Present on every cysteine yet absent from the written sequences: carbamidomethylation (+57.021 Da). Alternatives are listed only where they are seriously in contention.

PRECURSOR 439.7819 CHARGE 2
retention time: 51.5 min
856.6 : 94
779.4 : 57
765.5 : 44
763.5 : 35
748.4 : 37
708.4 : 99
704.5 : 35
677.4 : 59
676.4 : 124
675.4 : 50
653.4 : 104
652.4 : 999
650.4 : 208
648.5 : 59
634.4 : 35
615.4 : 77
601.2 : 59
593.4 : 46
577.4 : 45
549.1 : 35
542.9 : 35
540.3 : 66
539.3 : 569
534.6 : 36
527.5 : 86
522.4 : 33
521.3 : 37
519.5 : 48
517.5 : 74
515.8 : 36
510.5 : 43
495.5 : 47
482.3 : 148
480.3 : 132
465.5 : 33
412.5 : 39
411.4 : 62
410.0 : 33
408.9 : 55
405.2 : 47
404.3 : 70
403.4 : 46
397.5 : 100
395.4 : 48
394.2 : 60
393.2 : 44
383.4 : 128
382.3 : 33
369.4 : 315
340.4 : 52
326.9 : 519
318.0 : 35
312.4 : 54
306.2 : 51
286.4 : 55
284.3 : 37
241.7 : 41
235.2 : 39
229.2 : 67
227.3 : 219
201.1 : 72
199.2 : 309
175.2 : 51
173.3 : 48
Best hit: LILGIGHR
Posterior probability: 0.99
Modifications: none
Elemental formula: C40H71N13O9
Calculated monoisotopic mass: 877.5498 Da
Mass error: -0.6 ppm
Share of listed intensity explained: 57%
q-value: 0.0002
Precursor neutral mass: 877.549 Da
Fragment assignments:
856.6 : 94 (none)
779.4 : 57 (none)
765.5 : 44 (y7)
763.5 : 35 (none)
748.4 : 37 (none)
708.4 : 99 (none)
704.5 : 35 (b7)
677.4 : 59 (none)
676.4 : 124 (none)
675.4 : 50 (none)
653.4 : 104 (y6+i)
652.4 : 999 (y6)
650.4 : 208 (none)
648.5 : 59 (none)
634.4 : 35 (none)
615.4 : 77 (none)
601.2 : 59 (none)
593.4 : 46 (none)
577.4 : 45 (none)
549.1 : 35 (none)
542.9 : 35 (none)
540.3 : 66 (y5+i)
539.3 : 569 (y5)
534.6 : 36 (none)
527.5 : 86 (none)
522.4 : 33 (none)
521.3 : 37 (none)
519.5 : 48 (none)
517.5 : 74 (none)
515.8 : 36 (none)
510.5 : 43 (b5)
495.5 : 47 (none)
482.3 : 148 (y4)
480.3 : 132 (none)
465.5 : 33 (none)
412.5 : 39 (none)
411.4 : 62 (none)
410.0 : 33 (none)
408.9 : 55 (none)
405.2 : 47 (none)
404.3 : 70 (none)
403.4 : 46 (none)
397.5 : 100 (b4)
395.4 : 48 (none)
394.2 : 60 (none)
393.2 : 44 (none)
383.4 : 128 (y7^2)
382.3 : 33 (none)
369.4 : 315 (y3)
340.4 : 52 (b3)
326.9 : 519 (y6^2)
318.0 : 35 (none)
312.4 : 54 (none)
306.2 : 51 (none)
286.4 : 55 (none)
284.3 : 37 (none)
241.7 : 41 (none)
235.2 : 39 (none)
229.2 : 67 (none)
227.3 : 219 (b2)
201.1 : 72 (none)
199.2 : 309 (a2)
175.2 : 51 (y1)
173.3 : 48 (none)

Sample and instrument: Sample source (organism): Drosophila melanogaster. Recorded for this sample: material: whole larvae; genotype: act-Gal4, Gal80ts > UAS-Ihog-RFP; treatment: RFP-Trap pull-down of Ihog-RFP; time: 18 h transgene expression; extract: RFP-Trap immunoprecipitate. The sample was digested using trypsin. The instrument in this experiment was LTQ Orbitrap Velos; ions were fragmented by CID. Fragments were measured at unit resolution, so match them within 0.5 m/z.